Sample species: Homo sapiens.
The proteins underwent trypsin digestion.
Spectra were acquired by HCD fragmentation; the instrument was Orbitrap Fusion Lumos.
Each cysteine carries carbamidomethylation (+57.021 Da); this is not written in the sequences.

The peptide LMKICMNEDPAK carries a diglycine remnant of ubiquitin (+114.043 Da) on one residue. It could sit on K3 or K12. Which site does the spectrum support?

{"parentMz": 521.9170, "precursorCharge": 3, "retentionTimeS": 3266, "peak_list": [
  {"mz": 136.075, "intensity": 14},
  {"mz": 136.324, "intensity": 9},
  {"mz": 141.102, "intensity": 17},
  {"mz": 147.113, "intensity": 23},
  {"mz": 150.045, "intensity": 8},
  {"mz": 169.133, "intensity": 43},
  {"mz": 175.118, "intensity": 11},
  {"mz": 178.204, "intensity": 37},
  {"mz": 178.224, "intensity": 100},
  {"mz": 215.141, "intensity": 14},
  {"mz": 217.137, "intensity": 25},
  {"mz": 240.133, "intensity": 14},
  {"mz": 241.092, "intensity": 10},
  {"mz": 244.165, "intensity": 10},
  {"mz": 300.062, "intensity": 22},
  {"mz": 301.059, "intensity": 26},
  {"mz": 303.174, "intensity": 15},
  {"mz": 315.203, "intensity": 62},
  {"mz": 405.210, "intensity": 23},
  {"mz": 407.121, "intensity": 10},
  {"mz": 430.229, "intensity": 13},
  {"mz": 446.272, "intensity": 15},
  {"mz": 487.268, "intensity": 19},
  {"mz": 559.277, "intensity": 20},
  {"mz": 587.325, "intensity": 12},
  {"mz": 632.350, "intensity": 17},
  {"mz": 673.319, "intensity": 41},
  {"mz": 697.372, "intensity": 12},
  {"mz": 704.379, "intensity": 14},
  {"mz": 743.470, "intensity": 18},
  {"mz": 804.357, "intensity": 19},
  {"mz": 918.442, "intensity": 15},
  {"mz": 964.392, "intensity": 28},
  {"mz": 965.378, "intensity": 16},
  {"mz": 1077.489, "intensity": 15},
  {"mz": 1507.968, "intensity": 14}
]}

K3 is the modified position, so the peptide reads LMK(gg)ICMNEDPAK. Evidence: y1 at 147.113, y3 at 315.203 and y8 at 964.392. Fits K3. Does not fit K12.

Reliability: 0.99
Marked peaks: 147.11 (y1), 217.14 (a2), 315.20 (y3), 430.23 (y4), 487.27 (b3), 559.28 (y5), 673.32 (y6), 804.36 (y7), 964.39 (y8), 1077.49 (y9)